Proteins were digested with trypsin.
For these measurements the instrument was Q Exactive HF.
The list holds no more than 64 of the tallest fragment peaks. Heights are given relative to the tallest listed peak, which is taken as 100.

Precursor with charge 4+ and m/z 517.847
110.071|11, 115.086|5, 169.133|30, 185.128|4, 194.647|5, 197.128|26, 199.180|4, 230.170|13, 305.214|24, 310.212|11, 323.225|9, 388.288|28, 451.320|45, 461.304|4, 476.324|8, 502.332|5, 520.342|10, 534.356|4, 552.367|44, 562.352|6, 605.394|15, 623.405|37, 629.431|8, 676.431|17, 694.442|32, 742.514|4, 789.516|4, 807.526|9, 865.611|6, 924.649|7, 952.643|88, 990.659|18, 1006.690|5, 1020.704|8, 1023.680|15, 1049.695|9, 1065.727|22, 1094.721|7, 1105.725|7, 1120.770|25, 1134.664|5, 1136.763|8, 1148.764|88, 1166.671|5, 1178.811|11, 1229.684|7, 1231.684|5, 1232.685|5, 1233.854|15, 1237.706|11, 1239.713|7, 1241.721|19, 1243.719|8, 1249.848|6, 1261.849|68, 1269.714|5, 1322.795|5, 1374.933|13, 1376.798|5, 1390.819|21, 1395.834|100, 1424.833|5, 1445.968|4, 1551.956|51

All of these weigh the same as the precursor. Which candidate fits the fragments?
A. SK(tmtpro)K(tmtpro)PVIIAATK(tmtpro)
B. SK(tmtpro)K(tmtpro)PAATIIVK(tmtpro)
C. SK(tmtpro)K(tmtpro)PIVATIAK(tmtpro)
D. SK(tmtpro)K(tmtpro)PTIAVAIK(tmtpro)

SK(tmtpro)K(tmtpro)PVIIAATK(tmtpro), choice A. Number of matched b and y ions: 12 for A, 4 for B, 6 for C and 5 for D.

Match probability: 99%
Peak identities: 952.643 (b3) | 1148.764 (b5) | 1261.849 (b6) | 451.320 (y1) | 552.367 (y2) | 623.405 (y3) | 694.442 (y4) | 169.133 (int PV-CO) | 197.128 (int PV) | 1120.770 (a5) | 305.214 (cleaved tag) | 676.431 (y4-H2O) | 1233.854 (a6) | 605.394 (y3-H2O) | 1374.933 (b7) | 310.212 (int PVI) | 520.342 (b2) | 807.526 (y5) | 1049.695 (b4) | 629.431 (int K(tmtpro)PV) | 924.649 (a3) | 865.611 (int K(tmtpro)K(tmtpro)) | 502.332 (b2-H2O) | 534.356 (y2-H2O) | 1445.968 (b8) | 789.516 (y5-H2O) | 185.128 (int IA) | 742.514 (int K(tmtpro)PVI)